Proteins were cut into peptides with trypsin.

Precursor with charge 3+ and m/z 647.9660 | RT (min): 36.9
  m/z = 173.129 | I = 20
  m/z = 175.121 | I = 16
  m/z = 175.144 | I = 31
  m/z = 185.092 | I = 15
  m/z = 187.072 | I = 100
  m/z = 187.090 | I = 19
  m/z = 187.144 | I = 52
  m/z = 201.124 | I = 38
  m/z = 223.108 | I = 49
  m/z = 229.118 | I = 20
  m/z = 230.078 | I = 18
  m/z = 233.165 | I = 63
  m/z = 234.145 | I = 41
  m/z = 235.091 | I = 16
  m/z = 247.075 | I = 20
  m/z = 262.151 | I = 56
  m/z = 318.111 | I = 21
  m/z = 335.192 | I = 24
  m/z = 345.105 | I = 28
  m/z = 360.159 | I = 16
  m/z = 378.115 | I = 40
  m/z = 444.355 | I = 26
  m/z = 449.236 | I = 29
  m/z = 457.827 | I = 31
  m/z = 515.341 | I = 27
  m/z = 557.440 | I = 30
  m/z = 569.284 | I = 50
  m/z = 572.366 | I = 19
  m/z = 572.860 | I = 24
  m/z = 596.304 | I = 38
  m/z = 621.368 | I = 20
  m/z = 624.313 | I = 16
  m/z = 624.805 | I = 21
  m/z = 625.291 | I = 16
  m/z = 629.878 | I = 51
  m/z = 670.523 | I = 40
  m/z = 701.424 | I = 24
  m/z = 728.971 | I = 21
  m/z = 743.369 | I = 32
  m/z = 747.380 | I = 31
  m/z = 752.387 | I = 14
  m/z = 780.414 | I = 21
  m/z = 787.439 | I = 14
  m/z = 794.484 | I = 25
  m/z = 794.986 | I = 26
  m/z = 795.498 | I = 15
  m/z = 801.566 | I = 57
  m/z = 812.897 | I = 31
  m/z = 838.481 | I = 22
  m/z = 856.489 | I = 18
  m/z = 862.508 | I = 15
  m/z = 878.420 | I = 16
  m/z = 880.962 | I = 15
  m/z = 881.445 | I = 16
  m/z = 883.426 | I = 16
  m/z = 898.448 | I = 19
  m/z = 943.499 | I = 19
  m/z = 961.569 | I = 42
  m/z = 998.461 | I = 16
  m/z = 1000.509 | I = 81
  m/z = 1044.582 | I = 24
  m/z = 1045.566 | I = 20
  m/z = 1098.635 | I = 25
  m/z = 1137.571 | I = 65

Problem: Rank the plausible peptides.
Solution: GEMMDLQHGSLFFNTSK [0.99]

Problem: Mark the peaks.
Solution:
mz,ion
187.072,b2
234.145,y2
318.111,b3
335.192,y3
360.159,internal-MDL
378.115,internal-MMD
449.236,y4
569.284,y10++
596.304,y5
624.313,y11-H2O++
624.805,y11-NH3++
743.369,y6
747.380,y13++
812.897,y14++
878.420,y15++
943.499,y8
1000.509,y9
1137.571,y10

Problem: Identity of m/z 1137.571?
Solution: Ion y10 is the peak at m/z 1137.571: the last 10 residues (HGSLFFNTSK), charge 1+.